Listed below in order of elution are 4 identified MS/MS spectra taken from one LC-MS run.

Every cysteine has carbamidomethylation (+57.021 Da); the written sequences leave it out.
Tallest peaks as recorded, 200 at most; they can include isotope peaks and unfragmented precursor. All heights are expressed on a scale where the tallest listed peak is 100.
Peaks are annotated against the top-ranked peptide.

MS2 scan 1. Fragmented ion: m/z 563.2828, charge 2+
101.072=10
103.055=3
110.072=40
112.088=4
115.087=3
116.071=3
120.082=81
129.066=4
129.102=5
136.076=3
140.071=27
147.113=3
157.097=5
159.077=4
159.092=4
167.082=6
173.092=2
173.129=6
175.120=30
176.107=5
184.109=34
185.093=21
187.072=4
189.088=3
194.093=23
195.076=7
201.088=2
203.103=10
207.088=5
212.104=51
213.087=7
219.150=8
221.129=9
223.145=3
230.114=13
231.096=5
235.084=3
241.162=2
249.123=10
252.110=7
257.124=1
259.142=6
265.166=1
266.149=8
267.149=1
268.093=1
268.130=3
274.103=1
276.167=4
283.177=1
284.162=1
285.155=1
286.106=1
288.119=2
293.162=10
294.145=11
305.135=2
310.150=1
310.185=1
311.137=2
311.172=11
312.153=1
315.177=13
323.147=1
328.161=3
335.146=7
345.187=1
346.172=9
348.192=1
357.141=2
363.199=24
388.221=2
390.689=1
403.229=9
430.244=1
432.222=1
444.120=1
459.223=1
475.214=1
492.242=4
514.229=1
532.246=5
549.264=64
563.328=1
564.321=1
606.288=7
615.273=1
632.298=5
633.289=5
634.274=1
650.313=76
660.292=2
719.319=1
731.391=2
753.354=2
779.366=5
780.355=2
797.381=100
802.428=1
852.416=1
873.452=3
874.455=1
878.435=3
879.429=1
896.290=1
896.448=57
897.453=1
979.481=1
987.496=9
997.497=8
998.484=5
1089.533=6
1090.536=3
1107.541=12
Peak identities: y1 (175.120), y2 (276.167), y3 (363.199), y4 (492.242), y5 (549.264), y6 (650.313), y7 (797.381), y8 (896.448), y9 (997.497), b2 (230.114), y2-NH3 (259.142), y3-H2O (345.187), y3-NH3 (346.172), y4-NH3 (475.214), y6-H2O (632.298), y6-NH3 (633.289), y7-H2O (779.366), y7-NH3 (780.355), y8-H2O (878.435), y9-H2O (979.481), b2-H2O (212.104), b2-NH3 (213.087), b3-H2O (311.172), b3-NH3 (312.153), b4-NH3 (459.223), a1 (101.072), internal TG (159.077), internal GE (187.072), internal ST (189.088), internal FT-CO (221.129), internal FT (249.123), internal GES (274.103), internal TGE (288.119), internal TVF (348.192), immonium R-NH3 (112.088), immonium F (120.082), y8 13C (897.453)
Leading candidate: QTVFTGESTR
Est. probability: 0.99
Mods: none
Source protein: Selenium-dependent molybdenum hydroxylase 1 (HMPREF9195_00863, A0AA87NTT9)
Position in protein: 672-681

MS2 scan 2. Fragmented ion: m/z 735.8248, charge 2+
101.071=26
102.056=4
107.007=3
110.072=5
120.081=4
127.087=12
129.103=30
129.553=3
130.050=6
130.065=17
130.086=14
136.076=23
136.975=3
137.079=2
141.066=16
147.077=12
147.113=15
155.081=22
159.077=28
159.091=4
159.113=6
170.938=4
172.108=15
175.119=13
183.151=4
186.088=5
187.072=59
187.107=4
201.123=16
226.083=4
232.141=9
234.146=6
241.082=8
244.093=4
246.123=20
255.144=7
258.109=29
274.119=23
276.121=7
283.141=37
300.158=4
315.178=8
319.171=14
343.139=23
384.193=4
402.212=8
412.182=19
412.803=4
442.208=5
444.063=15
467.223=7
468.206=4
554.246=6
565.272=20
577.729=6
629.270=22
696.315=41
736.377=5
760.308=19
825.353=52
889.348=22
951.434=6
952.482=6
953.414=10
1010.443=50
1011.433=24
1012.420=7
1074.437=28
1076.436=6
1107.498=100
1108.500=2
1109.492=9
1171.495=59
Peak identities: y1 (175.119), y2 (232.141), y3 (319.171), y5 (629.270), y6 (760.308), y7 (889.348), y9 (1074.437), y10 (1171.495), b2 (187.072), b3 (300.158), y4-CH4SO (402.212), y6-CH4SO (696.315), y8-CH4SO (953.414), y9-CH4SO (1010.443), y10-CH4SO (1107.498), y10-NH3²⁺ (577.729), b6-NH3 (565.272), b8-NH3 (825.353), a2 (159.077), internal PGQ (283.141), internal PGQE (412.182), immonium Q (101.071), immonium E (102.056), immonium Y (136.076), immonium Y 13C (137.079), y10-CH4SO 13C (1108.500)
Leading candidate: GELPGQEMYM[+15.9949]SGR
Est. probability: 0.95
Mods: oxidation on M10
Source protein: 4Fe-4S ferredoxin-type domain-containing protein (HMPREF9195_02062, A0AA87TFS3)
Position in protein: 314-326

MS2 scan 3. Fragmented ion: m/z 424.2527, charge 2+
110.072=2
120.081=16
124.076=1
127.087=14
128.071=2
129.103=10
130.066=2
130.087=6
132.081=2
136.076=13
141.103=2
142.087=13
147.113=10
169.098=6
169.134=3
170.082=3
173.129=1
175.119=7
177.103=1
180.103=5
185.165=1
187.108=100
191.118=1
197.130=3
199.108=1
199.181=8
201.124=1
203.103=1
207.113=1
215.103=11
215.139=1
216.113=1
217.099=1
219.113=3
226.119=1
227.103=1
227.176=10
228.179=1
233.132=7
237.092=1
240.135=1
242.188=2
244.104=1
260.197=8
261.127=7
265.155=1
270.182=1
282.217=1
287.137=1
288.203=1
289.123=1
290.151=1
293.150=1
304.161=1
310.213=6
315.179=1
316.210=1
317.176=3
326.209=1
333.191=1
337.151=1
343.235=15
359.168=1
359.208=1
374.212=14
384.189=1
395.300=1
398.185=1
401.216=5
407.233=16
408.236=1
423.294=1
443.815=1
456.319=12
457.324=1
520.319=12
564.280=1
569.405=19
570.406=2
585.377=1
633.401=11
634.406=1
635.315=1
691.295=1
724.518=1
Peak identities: y1 (147.113), y2 (260.197), y3 (407.233), y4 (520.319), y5 (633.401), b2 (215.103), y1-H2O (129.103), y1-NH3 (130.087), y2-H2O (242.188), y3-CH4SO (343.235), y4-CH4SO (456.319), y5-CH4SO (569.405), a2 (187.108), internal LI-CO (199.181), internal LI (227.176), internal IM[+15.9949]-CO (233.132), internal IM[+15.9949] (261.127), internal LIM[+15.9949] (374.212), internal LI 13C (228.179), y3 13C (408.236), y4-CH4SO 13C (457.324), y5-CH4SO 13C (570.406), y5 13C (634.406)
Leading candidate: DVLIM[+15.9949]LK
Est. probability: 0.99
Mods: oxidation on M5
Source protein: Fructose-bisphosphate aldolase class 1 (fda, A0AA87NQC8)
Position in protein: 207-213

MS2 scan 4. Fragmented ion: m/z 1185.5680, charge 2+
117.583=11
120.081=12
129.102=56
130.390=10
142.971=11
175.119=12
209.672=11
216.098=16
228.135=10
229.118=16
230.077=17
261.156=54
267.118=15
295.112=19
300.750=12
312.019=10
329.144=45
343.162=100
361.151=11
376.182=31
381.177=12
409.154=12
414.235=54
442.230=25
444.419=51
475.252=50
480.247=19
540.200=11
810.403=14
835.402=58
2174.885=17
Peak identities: y2 (261.156), y3 (376.182), y4 (475.252), y7 (835.402), b2 (229.118), b3 (343.162), b4 (442.230), y1-H2O (129.102), a4 (414.235), internal NI (228.135), internal DN (230.077), internal MY-CO (267.118), internal MY (295.112), internal DNV (329.144), internal YMN (409.154)
Leading candidate: LDNVMYMNIINDVSCLVDNK
Est. probability: 0.90
Mods: only the fixed ones
Source protein: Transposase (putative) YhgA-like domain-containing protein (HMPREF9195_00095, A0AA87NSU3)
Position in protein: 50-69

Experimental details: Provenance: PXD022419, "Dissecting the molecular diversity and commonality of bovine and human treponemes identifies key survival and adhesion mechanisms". Recorded for this sample: material: cell pellet. Digested with trypsin. The mass spectrometer was Q Exactive.